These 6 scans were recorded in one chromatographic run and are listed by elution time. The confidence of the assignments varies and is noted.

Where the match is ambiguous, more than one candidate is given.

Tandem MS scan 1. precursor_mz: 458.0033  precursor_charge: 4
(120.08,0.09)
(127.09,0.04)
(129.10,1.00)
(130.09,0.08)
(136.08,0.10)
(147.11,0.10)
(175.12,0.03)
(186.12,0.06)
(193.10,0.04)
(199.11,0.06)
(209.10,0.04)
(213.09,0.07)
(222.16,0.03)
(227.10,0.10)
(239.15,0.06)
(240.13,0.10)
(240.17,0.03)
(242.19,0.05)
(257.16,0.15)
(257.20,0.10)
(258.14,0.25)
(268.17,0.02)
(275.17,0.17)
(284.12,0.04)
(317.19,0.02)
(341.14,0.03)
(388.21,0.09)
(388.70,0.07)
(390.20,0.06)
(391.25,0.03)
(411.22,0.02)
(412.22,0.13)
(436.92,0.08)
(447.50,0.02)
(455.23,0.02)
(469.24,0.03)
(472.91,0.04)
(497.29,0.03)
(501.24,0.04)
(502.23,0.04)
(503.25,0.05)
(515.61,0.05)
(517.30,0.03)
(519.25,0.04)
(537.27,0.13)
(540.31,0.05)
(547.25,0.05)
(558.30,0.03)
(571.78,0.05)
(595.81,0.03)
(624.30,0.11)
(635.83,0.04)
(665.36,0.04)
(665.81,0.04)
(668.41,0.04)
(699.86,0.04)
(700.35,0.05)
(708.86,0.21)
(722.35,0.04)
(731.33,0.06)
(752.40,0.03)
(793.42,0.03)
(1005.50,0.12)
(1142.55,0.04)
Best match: [+43.0058]-IKKPEGKPDQKFDQK, 99%
Modifications: carbamylation on the N-terminus; Chemical formula: C81H133N23O25; Bonds covered: 11 of 14
Ion assignments: 147.11 = y1; 275.17 = y2; 390.20 = y3; 537.27 = y4; 665.36 = y5; 793.42 = y6; 1005.50 = y8; 503.25 = y8^2; 595.81 = y10^2; 708.86 = y12^2; 472.91 = y12^3; 515.61 = y13^3; 558.30 = y14^3; 130.09 = y1-NH3; 257.16 = y2-H2O; 258.14 = y2-NH3; 519.25 = y4-H2O; 388.21 = y6-H2O^2; 388.70 = y6-NH3^2; 699.86 = y12-H2O^2; 700.35 = y12-NH3^2; 268.17 = b2-NH3; 129.10 = a1; 257.20 = a2; 186.12 = int. GK; 199.11 = int. PE-CO; 213.09 = int. PD; 227.10 = int. PE; 284.12 = int. PEG; 341.14 = int. PDQ; 412.22 = int. KPEG; 469.24 = int. KPDQ; 624.30 = int. PEGKPD; 731.33 = int. PDQKFD; 120.08 = imm F

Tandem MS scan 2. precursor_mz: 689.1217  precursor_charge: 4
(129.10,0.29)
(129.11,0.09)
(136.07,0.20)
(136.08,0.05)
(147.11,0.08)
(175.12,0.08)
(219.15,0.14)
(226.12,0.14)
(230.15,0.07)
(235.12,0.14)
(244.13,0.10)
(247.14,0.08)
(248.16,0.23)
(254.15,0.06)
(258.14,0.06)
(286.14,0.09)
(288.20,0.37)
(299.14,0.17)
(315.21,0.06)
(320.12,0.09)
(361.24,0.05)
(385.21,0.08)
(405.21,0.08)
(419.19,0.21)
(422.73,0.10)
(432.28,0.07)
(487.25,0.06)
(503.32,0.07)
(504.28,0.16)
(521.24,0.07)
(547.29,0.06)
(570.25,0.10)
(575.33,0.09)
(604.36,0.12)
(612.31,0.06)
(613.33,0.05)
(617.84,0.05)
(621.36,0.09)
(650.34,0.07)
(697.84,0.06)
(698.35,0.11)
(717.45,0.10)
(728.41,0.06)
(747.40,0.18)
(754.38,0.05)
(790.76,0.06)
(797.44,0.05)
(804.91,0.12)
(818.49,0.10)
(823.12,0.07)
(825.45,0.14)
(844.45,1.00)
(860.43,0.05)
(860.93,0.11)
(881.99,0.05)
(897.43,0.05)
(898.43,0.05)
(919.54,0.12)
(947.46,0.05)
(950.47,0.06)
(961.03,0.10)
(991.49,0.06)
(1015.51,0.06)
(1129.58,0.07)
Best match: [+43.0058]-DKPHVNVGTIGHVDHGKTTLTAAITK, 99%
Modifications: carbamylation on the N-terminus; Chemical formula: C119H197N37O38; Bonds covered: 17 of 25
Ion assignments: 147.11 = y1; 248.16 = y2; 361.24 = y3; 432.28 = y4; 503.32 = y5; 604.36 = y6; 717.45 = y7; 818.49 = y8; 919.54 = y9; 621.36 = y12^2; 728.41 = y14^2; 825.45 = y16^2; 881.99 = y17^2; 961.03 = y19^2; 790.76 = y23^3; 823.12 = y24^3; 521.24 = b4; 991.49 = b9; 612.31 = b17^3; 129.10 = y1-H2O; 230.15 = y2-H2O; 487.25 = b9-H2O^2; 226.12 = int. TAA-H2O; 244.13 = int. TAA; 258.14 = int. VGT; 547.29 = int. PHVNV
Likely also present: VFDGIPPPYDKK (2+, m/z 688.37): 247.14 = b2; 419.19 = b4; 650.34 = y5; 747.40 = y6; 844.45 = y7; 1129.58 = y10

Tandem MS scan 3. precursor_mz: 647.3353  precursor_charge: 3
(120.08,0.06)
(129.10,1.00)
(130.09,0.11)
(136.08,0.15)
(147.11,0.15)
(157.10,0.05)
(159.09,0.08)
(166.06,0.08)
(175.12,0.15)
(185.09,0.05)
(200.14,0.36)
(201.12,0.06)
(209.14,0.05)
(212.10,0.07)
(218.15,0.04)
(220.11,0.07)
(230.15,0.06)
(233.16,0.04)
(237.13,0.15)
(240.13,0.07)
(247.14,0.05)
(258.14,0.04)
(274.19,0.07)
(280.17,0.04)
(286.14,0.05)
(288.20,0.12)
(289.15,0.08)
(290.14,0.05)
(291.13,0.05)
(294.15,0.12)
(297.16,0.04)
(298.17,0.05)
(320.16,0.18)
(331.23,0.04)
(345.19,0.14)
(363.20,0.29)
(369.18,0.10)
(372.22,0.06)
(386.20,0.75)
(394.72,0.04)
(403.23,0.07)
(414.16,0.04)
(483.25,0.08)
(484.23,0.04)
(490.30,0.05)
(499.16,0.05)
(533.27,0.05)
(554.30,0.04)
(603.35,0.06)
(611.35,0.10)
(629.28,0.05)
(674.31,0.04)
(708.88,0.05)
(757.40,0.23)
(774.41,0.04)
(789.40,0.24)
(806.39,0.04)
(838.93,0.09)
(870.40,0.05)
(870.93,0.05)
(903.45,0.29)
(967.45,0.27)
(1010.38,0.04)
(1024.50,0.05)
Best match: AKYPSLGQKPGGSDFLM[+15.9949]K, 90%
Modifications: oxidation on M17; Chemical formula: C87H138N22O26S; Bonds covered: 7 of 17
Ion assignments: 147.11 = y1; 294.15 = y2; 554.30 = y4; 870.40 = y8; 967.45 = y9; 484.23 = y9^2; 789.40 = y15^2; 870.93 = y16^2; 200.14 = b2; 363.20 = b3; 129.10 = y1-H2O; 130.09 = y1-NH3; 230.15 = y2-CH4SO; 490.30 = y4-CH4SO; 903.45 = y9-CH4SO; 757.40 = y15-CH4SO^2; 838.93 = y16-CH4SO^2; 345.19 = b3-H2O; 212.10 = int. PGG; 240.13 = int. SLG-H2O; 258.14 = int. SLG; 280.17 = int. PSL-H2O; 298.17 = int. PSL; 386.20 = int. SLGQ; 414.16 = int. PGGSD; 483.25 = int. PSLGQ; 611.35 = int. PSLGQK; 120.08 = imm F; 136.08 = imm Y

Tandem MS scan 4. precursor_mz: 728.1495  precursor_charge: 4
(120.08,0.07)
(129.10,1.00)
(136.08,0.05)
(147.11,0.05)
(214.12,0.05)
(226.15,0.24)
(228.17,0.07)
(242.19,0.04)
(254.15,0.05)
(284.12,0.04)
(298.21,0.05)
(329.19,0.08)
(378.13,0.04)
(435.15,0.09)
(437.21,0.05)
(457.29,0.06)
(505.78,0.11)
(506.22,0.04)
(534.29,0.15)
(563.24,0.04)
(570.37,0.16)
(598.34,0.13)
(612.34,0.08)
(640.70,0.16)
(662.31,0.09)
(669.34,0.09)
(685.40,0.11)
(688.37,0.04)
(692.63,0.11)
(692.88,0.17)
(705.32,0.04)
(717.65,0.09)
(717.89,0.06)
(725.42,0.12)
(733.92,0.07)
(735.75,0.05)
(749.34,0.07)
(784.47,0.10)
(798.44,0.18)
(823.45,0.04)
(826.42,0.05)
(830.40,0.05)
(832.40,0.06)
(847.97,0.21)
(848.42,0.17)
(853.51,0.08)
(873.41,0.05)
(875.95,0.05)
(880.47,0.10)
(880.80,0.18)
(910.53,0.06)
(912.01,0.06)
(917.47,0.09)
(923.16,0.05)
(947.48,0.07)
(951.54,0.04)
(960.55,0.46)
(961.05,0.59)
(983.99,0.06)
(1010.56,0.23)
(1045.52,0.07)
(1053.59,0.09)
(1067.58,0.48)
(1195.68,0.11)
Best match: [+43.0058]-VKGDFDVSVPKVEGTLKGPEVDLKGPR, 99%
Modifications: carbamylation on the N-terminus; Chemical formula: C129H213N35O41; Bonds covered: 17 of 26
Ion assignments: 329.19 = y3; 457.29 = y4; 570.37 = y5; 685.40 = y6; 784.47 = y7; 1010.56 = y9; 505.78 = y9^2; 1067.58 = y10; 534.29 = y10^2; 1195.68 = y11; 598.34 = y11^2; 733.92 = y14^2; 798.44 = y15^2; 847.97 = y16^2; 912.01 = y17^2; 960.55 = y18^2; 640.70 = y18^3; 1053.59 = y20^2; 735.75 = y21^3; 880.47 = y25^3; 923.16 = y26^3; 692.63 = y26^4; 705.32 = b6; 951.54 = y18-H2O^2; 254.15 = b2-NH3; 873.41 = b8-H2O; 437.21 = b8-H2O^2; 226.15 = int. PK; 228.17 = int. KV; 242.19 = int. LK; 284.12 = int. GPE; 378.13 = int. DFD; 435.15 = int. GDFD; 612.34 = int. PKVEGT; 120.08 = imm F; 692.88 = y26^4 isotope; 880.80 = y25^3 isotope; 961.05 = y18^2 isotope

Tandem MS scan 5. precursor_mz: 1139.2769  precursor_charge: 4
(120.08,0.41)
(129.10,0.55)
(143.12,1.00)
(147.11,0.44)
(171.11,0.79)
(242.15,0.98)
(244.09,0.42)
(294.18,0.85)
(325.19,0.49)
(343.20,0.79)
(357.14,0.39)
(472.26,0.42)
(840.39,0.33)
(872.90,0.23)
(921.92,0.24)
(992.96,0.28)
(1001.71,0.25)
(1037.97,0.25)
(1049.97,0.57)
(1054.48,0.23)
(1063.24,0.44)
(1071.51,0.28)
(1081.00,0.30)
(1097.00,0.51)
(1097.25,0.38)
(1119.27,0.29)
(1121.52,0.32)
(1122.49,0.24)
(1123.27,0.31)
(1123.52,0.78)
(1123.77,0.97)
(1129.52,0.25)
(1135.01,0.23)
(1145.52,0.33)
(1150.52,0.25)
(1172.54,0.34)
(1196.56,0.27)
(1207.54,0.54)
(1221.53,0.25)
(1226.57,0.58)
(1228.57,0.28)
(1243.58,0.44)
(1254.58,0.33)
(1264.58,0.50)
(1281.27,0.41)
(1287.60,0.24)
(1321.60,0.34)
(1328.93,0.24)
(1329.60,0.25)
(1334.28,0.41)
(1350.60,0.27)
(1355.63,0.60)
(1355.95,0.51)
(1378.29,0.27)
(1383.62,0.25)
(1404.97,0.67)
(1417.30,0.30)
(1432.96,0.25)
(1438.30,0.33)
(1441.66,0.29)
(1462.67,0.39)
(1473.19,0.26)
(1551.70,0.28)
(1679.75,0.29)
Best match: GLATFC[+57.0215]LDKDALRDEYDDLSDLNAVQMESVREWEM[+15.9949]QFK, 80% / GLATFC[+57.0215]LDKDALRDEYDDLSDLNAVQM[+15.9949]ESVREWEMQFK, 10%
Ion assignments under the best match: 147.11 = y1; 294.18 = y2; 1355.63 = y10; 921.92 = y14^2; 1228.57 = y20^2; 1264.58 = y31^3; 1438.30 = y35^3; 171.11 = b2; 242.15 = b3; 343.20 = b4; 1121.52 = b10; 1049.97 = b18^2; 1207.54 = b21^2; 1378.29 = b35^3; 129.10 = y1-H2O; 325.19 = b4-H2O; 472.26 = b5-H2O; 143.12 = a2; 1123.27 = precursor-CH4SO^4; 1135.01 = precursor-NH3^4; 120.08 = imm F; 1123.52 = precursor-CH4SO^4 isotope; 1123.77 = precursor-CH4SO^4 2nd isotope

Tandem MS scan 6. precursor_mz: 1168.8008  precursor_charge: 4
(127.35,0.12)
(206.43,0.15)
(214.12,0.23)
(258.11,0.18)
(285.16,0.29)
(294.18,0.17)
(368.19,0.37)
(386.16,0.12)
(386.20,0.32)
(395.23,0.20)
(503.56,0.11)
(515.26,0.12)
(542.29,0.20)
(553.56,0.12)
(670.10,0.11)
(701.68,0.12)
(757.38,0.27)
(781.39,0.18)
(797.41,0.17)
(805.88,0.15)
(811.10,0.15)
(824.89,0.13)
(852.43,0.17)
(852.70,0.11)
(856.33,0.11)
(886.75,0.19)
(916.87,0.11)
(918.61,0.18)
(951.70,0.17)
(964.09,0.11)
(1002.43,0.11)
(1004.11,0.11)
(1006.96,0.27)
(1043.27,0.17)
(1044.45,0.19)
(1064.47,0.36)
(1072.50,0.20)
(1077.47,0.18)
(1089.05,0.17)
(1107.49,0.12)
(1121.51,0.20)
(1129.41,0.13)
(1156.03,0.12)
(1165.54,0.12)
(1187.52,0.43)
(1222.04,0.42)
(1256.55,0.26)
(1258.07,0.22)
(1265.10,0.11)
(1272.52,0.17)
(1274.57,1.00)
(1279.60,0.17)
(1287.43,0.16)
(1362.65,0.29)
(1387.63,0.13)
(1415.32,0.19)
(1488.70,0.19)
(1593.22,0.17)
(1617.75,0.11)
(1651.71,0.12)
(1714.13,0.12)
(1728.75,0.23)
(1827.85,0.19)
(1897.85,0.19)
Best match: [+43.0058]-GLATFC[+57.0215]LDKEALKDEYDDLSDLTAAQQETLSDWESQFTFK, 90%
Modifications: carbamylation on the N-terminus and carbamidomethylation on C6; Chemical formula: C205H307N49O74S; Bonds covered: 18 of 39
Ion assignments: 294.18 = y2; 395.23 = y3; 542.29 = y4; 757.38 = y6; 1072.50 = y8; 1187.52 = y9; 1274.57 = y10; 1387.63 = y11; 1488.70 = y12; 1617.75 = y13; 1165.54 = y30^3; 214.12 = b2; 285.16 = b3; 386.20 = b4; 1362.65 = b12; 1006.96 = b17^2; 1064.47 = b18^2; 1222.04 = b21^2; 1256.55 = y10-H2O; 1728.75 = y14-NH3; 368.19 = b4-H2O; 515.26 = b5-H2O; 1156.03 = b20-NH3^2; 258.11 = int. QE; 386.16 = int. QQE

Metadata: The material is from Homo sapiens. The sample: clinical group: histologically normal; time: fetal; material: testis; extract: basic reversed-phase peptide fractionation; method: basic reversed-phase fractionation, LTQ Orbitrap Elite; fraction: 10. The enzyme used for digestion was trypsin. Fragmentation by HCD.